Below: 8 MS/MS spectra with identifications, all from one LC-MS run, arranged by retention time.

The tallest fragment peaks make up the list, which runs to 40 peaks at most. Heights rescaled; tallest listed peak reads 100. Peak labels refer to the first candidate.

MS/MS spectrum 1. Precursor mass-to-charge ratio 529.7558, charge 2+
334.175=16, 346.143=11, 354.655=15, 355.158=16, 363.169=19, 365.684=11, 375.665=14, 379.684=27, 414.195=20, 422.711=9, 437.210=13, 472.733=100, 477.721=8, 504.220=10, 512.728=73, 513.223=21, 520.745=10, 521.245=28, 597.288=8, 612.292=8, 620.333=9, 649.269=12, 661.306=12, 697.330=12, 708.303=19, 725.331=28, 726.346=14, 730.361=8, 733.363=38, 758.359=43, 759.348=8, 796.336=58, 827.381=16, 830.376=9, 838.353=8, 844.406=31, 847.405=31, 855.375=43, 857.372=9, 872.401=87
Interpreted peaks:
334.175: y3
733.363: y6
847.405: y7
472.733: y8(2+)
725.331: b6
363.169: b6(2+)
872.401: b7
830.376: y7-NH3
708.303: b6-NH3
354.655: b6-NH3(2+)
855.375: b7-NH3
844.406: a7
520.745: parent-H2O(2+)
521.245: parent-NH3(2+)
758.359: PNNREF internal
Sequence: NPNNREFPA
Match confidence: 99%
Share of listed intensity explained: 55%
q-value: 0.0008

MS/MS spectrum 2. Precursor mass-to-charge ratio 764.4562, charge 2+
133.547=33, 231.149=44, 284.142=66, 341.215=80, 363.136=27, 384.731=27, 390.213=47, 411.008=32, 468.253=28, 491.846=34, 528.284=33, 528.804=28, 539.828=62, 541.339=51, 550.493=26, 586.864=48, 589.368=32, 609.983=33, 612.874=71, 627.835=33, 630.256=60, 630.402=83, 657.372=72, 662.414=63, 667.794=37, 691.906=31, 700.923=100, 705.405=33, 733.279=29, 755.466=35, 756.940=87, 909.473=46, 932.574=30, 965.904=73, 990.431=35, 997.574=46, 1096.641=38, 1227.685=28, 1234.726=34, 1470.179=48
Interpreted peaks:
528.284: y4
997.574: y8
1096.641: y9
612.874: y10(2+)
662.414: y11(2+)
630.402: b6
1234.726: b11
Sequence: GFVKVVKNKAYFK
Match confidence: 99%
Share of listed intensity explained: 20%
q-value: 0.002
From protein: Large ribosomal subunit protein uL18 (Rpl5, P47962)
Protein positions: 2-14

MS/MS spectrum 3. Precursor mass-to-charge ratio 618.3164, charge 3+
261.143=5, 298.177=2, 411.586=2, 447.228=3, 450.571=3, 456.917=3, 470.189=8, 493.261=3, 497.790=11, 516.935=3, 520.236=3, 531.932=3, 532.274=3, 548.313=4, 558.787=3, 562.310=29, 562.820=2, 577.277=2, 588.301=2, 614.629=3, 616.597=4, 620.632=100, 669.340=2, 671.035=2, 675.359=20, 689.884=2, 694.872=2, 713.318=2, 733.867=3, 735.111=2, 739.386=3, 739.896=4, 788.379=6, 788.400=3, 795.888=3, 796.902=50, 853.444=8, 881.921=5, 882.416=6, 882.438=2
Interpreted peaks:
261.143: y2
497.790: b10(2+)
562.310: b11(2+)
675.359: b13(2+)
739.386: b14(2+)
796.902: b15(2+)
853.444: b16(2+)
470.189: PEQD internal
Sequence: KAGEKPNGLVEPEQDLE
Match confidence: 90%
Share of listed intensity explained: 41%
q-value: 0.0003
From protein: Secretogranin-2 (Scg2, Q03517)
Protein positions: 372-388

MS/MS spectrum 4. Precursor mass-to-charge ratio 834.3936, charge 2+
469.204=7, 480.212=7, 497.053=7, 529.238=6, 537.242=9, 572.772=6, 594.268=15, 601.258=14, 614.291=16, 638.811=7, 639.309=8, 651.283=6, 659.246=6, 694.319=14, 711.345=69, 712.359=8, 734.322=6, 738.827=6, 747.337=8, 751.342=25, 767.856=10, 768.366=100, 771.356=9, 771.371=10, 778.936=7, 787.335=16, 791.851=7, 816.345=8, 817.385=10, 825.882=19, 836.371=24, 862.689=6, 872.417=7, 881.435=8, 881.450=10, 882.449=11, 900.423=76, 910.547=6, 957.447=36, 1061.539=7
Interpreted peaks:
614.291: y6
711.345: y7
768.366: y8
881.450: y9
601.258: b5
787.335: b6
900.423: b7
957.447: b8
747.337: b13(2+)
694.319: y7-NH3
751.342: y8-NH3
469.204: b4-NH3
738.827: b13-NH3(2+)
825.882: parent-NH3(2+)
529.238: NDWI internal
537.242: PPNNN internal
594.268: PPNNNG internal
882.449: y9 13C
Sequence: KDQNDWIGPPNNNGV
Match confidence: 90%
Share of listed intensity explained: 72%
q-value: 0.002

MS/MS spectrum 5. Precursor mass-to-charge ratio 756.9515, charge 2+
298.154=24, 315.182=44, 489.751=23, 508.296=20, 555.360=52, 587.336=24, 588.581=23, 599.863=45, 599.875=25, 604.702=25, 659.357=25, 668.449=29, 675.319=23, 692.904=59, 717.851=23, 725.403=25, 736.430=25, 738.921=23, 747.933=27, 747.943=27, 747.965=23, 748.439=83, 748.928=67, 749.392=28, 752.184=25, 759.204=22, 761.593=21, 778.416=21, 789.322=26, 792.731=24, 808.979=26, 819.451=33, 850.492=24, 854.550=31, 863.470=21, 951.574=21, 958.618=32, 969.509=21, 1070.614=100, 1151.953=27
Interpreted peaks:
555.360: y5
668.449: y6
854.550: y8
1070.614: y10
599.863: y11(2+)
692.904: y12(2+)
315.182: b2
659.357: b5
951.574: y9-H2O
298.154: b2-NH3
747.943: parent-H2O(2+)
748.439: parent-NH3(2+)
Sequence: KWKTDSVIGPIRL
Match confidence: 99%
Share of listed intensity explained: 42%
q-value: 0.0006
From protein: CUB and zona pellucida-like domain-containing protein 1 (Cuzd1, P70412)
Protein positions: 528-540

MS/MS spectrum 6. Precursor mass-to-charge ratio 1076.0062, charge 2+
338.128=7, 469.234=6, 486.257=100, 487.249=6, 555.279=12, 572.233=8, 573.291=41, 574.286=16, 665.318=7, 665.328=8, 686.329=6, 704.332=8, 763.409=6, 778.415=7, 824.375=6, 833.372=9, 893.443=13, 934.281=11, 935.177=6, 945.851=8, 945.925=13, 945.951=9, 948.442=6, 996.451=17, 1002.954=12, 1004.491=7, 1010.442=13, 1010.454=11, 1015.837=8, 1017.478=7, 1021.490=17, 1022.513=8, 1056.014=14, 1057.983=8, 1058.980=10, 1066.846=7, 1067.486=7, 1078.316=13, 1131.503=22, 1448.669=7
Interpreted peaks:
486.257: y4
573.291: y5
704.332: y6
833.372: y7
665.328: b6
778.415: b7
893.443: b8
1021.490: b9
945.925: b17(2+)
1010.454: b18(2+)
469.234: y4-NH3
555.279: y5-H2O
686.329: y6-H2O
1002.954: y18-NH3(2+)
824.375: b15-H2O(2+)
1067.486: parent-NH3(2+)
Sequence: EHLEGVIDQPEAEMSPQEL
Match confidence: 99%
Share of listed intensity explained: 54%
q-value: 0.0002
From protein: Multiple coagulation factor deficiency protein 2 homolog (Mcfd2, Q8K5B2)
Protein positions: 53-71

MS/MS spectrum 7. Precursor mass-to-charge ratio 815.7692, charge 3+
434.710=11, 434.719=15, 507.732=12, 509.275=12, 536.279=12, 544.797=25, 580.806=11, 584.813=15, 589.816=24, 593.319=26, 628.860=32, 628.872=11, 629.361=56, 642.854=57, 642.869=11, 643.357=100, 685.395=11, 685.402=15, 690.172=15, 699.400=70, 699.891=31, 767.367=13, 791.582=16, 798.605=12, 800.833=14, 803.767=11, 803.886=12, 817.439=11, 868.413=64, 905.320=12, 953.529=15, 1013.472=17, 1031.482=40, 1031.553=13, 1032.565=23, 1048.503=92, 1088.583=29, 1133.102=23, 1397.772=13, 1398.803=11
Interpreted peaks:
1048.503: y10
1031.553: b9
1088.583: b10
544.797: b10(2+)
593.319: b11(2+)
642.854: b12(2+)
1397.772: b13
699.400: b13(2+)
953.529: b18(2+)
1133.102: b22(2+)
1031.482: y10-NH3
536.279: b10-NH3(2+)
584.813: b11-NH3(2+)
Sequence: FLVRSSNNLGPVLPPTNVGSNTY-[Amidated]
Match confidence: 90%
Share of listed intensity explained: 42%
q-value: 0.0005
From protein: Islet amyloid polypeptide (Iapp, P12968)
Protein positions: 52-74

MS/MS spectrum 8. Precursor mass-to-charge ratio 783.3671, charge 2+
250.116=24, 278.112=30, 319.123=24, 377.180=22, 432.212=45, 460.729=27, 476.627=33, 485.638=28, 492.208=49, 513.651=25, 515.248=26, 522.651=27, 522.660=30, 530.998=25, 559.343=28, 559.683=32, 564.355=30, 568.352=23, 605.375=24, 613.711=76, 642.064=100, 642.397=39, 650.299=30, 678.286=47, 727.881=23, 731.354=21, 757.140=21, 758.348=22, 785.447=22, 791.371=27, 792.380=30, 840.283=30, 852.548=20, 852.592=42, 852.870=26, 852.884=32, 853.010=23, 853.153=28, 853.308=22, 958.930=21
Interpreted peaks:
319.123: y3
432.212: y4
278.112: b2
377.180: b3
492.208: b4
678.286: b5
791.371: b6
515.248: y5-H2O
250.116: a2
Sequence: NYVDWIQNTIADN
Match confidence: 99%
Share of listed intensity explained: 23%
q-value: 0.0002
From protein: Anionic trypsin-2 (Prss2, P07146)
Protein positions: 234-246

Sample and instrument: Source species: Mus musculus. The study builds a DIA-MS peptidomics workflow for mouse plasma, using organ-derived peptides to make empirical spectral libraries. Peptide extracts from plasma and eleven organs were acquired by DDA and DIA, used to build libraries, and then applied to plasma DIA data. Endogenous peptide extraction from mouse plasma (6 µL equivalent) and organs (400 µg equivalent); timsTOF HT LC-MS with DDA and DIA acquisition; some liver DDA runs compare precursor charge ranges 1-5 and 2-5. Recorded for this sample: material: pancreas; extract: endogenous peptide extract. No enzymatic digestion preceded the measurement of these peptides. The instrument in this experiment was timsTOF HT.